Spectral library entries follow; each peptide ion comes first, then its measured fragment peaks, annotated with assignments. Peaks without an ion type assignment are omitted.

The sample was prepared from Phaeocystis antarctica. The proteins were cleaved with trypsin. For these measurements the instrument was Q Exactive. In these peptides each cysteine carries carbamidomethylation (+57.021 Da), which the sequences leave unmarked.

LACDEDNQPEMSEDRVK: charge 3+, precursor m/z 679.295
{147.1126, 73} <y1>
{157.1335, 445} <a2>
{185.1287, 225} <b2>
{199.1077, 105} <internal PE-CO>
{217.0822, 79} <internal SE>
{227.1027, 184} <internal PE>
{230.0783, 34} <internal DN>
{232.0748, 70} <internal AC>
{243.1098, 32} <internal NQ>
{245.0765, 116} <internal DE>
{276.0652, 218} <internal CD>
{345.1587, 44} <b3>
{358.1372, 85} <internal DNQ>
{402.2827, 201} <y3>
{405.1056, 99} <internal CDE>
{474.1451, 31} <internal DEDN>
{517.3085, 119} <y4>
{520.1323, 163} <internal CDED>
{545.7626, 208} <y9^2+>
{601.2806, 85} <y10-NH3^2+>
{646.3515, 72} <y5>
{704.2475, 36} <b6>
{733.3818, 290} <y6>
{846.3573, 141} <y14^2+>
{864.4245, 356} <y7>
{926.3802, 175} <y15^2+>
{961.8986, 91} <y16^2+>
{962.4055, 177} <y16^2+ 13C>
{975.4563, 86} <y8-H2O>
{993.4693, 163} <y8>
{1072.5120, 89} <y9-H2O>
{1090.5190, 999} <y9>
{1218.5839, 41} <y10>
Confidence in the match: 99%

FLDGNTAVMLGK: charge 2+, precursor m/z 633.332
{88.0398, 30} <D immonium>
{104.0528, 12} <M immonium>
{120.0807, 999} <F immonium>
{129.1020, 88} <y1-H2O>
{130.0859, 53} <y1-NH3>
{143.1168, 13} <internal AV-CO>
{147.1124, 70} <y1>
{171.1120, 13} <internal AV>
{186.1232, 40} <y2-H2O>
{187.1063, 12} <y2-NH3>
{201.1229, 484} <internal LD-CO>
{204.1341, 139} <y2>
{229.1171, 100} <internal LD>
{233.1643, 501} <a2>
{261.1593, 90} <b2>
{302.1524, 12} <internal AVM>
{317.2176, 80} <y3>
{376.1855, 31} <b3>
{388.1456, 10} <internal DGNT>
{448.2586, 110} <y4>
{547.3297, 41} <y5>
{618.3595, 31} <y6>
{719.4108, 26} <y7>
{833.4521, 11} <y8>
{890.4783, 45} <y9>
{988.4780, 23} <y10-NH3>
{1005.4999, 134} <y10>
Confidence in the match: 99%